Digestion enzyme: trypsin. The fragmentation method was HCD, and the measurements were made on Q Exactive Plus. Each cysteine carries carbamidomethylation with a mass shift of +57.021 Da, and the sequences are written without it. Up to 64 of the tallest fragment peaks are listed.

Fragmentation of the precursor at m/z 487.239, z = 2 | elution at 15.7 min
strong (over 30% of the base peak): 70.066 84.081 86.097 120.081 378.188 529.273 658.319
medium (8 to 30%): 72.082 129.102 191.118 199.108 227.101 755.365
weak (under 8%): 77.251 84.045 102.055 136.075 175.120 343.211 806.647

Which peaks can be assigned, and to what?
175.12 y1+ +R | 343.21 y3+ +AP | 529.27 y5+ +GE | 658.32 y6+ +E | 755.37 y7+ +P | 378.19 y7++ | 191.12 a2+ | 199.11 internal-PE-CO | 227.10 internal-PE | 70.07 imm. P | 84.05 imm. E-H2O | 102.06 imm. E | 120.08 imm. F

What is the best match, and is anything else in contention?
FAPEGEAPR
Confidence: very strong, 99%
Could also be: none

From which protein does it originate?
DUF2239 domain-containing protein (CCNA_02103, A0A0H3C9I6), residues 60 to 68.